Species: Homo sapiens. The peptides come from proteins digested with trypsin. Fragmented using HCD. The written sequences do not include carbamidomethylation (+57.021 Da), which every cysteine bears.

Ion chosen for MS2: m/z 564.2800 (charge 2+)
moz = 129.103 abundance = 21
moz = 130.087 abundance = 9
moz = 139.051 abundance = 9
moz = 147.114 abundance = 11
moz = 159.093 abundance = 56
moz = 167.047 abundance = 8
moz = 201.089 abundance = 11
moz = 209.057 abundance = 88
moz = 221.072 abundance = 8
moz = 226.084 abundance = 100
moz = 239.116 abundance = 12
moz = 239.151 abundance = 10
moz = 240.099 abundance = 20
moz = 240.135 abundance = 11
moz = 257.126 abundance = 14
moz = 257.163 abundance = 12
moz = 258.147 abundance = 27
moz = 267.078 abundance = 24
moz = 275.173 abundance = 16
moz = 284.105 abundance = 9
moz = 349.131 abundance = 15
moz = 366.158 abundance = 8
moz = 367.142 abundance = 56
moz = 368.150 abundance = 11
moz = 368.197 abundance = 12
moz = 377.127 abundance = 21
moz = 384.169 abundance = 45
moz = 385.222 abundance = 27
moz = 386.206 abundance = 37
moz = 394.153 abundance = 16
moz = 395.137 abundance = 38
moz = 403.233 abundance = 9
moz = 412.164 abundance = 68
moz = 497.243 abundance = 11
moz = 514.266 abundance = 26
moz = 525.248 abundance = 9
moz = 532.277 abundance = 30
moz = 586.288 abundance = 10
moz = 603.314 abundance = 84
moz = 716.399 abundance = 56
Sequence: [Gln->pyro-Glu]-QNWLAEQQK, very strong
PTMs: cyclisation to pyroglutamate on the N-terminus
Theoretical neutral mass: 1126.5407 Da
Share of listed intensity explained: 77%
Bond coverage: 7 of 8
Protein match: Guanylate-binding protein 5 (GBP5, Q96PP8)
Organism: Homo sapiens
Neutral mass: 1126.545 Da
Residues the ladder does not order: Q1-N2
Matched peaks: y1-H2O+ = 129.103, y1-NH3+ = 130.087, y1+ = 147.114, W immonium = 159.093, int. AE = 201.089, b2-NH3+ = 209.057, b2+ = 226.084, int. QQ = 257.126, y2-H2O+ = 257.163, y2-NH3+ = 258.147, y2+ = 275.173, a3+ = 384.169, y3-H2O+ = 385.222, y3-NH3+ = 386.206, b3-H2O+ = 394.153, b3-NH3+ = 395.137, y3+ = 403.233, b3+ = 412.164, y4-H2O+ = 514.266, b4+ = 525.248, y4+ = 532.277, y5-NH3+ = 586.288, y5+ = 603.314, y6+ = 716.399